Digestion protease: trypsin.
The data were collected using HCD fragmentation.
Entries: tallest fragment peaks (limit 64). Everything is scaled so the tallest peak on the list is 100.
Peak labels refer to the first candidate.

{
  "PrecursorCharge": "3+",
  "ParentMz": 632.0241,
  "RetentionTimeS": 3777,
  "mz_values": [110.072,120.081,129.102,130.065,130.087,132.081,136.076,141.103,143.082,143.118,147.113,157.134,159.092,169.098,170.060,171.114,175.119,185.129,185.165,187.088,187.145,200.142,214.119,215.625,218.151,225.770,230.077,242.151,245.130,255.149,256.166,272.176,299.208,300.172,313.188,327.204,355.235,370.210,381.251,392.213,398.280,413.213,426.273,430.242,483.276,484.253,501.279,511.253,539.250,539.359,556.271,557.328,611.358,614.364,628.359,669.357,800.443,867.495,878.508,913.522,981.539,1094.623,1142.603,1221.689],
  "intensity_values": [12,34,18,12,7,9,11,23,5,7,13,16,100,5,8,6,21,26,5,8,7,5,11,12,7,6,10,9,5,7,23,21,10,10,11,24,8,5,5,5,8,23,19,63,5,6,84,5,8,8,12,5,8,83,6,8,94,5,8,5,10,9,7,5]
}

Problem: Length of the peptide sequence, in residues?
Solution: Length: 19 residues.

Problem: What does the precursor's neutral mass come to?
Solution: Taking the proton mass 1.00728 off the m/z and then multiplying by 3 gives 1893.050 Da.

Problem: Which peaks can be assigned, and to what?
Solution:
y1 +R: 175.119
y4 +PGT: 430.242
y4 2+: 215.625
y5 +A: 501.279
y6 +I: 614.364
y7 +W: 800.443
y8 +I: 913.522
y10 +DN: 1142.603
b2 +LA: 185.129
b3 +A: 256.166
b4 +A: 327.204
b5 +V: 426.273
b6 +L: 539.359
b10: 867.495
b11 +N: 981.539
b12 +I: 1094.623
y4-NH3: 413.213
y5-NH3: 484.253
y7-NH3 2+: 392.213
y13-H2O 2+: 669.357
a2: 157.134
a4: 299.208
a5: 398.280
internal AP-CO: 141.103
internal AA: 143.082
internal AV-CO: 143.118
internal AP: 169.098
internal AV: 171.114
internal AAA: 214.119
internal DN: 230.077
internal AAV: 242.151
internal IW-CO: 272.176
internal IW: 300.172
internal AAAV: 313.188
internal AAVL: 355.235
immonium W: 159.092

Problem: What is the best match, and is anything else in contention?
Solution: {"LAAAVLGGVDNIWIAPGTR": "firm, 99%"}